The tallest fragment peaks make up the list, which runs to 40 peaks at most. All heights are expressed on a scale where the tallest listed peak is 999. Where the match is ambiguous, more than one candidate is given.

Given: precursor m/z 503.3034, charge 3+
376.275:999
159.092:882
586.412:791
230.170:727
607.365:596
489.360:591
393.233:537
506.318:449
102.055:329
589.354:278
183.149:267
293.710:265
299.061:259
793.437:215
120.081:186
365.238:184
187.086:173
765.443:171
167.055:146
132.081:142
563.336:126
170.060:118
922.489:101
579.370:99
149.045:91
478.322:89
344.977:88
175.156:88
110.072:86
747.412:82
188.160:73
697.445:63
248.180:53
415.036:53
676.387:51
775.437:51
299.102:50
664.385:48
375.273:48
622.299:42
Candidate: [TMT6plex]-YLTWEPLK[TMT6plex] 99%
Formula: C68[13C]8H116N12[15N]2O17 | Intensity explained: 75% | Backbone bonds with an ion: 7 of 7 | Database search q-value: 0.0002 | Order not shown by the fragments: none
Annotation: 376.275 [y1], 489.360 [y2], 586.412 [y3], 293.710 [y3++], 393.233 [b1], 506.318 [b2], 607.365 [b3], 793.437 [b4], 922.489 [b5], 697.445 [y4-H2O], 589.354 [b3-H2O], 775.437 [b4-H2O], 365.238 [a1], 478.322 [a2], 579.370 [a3], 102.055 [E immonium], 159.092 [W immonium], 230.170 [whole tag]

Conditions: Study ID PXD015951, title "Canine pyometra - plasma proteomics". In terms of species, the sample is from Canis lupus familiaris. Sample details: material: blood plasma. Digestion enzyme: trypsin. Instrument of acquisition: Q Exactive Plus.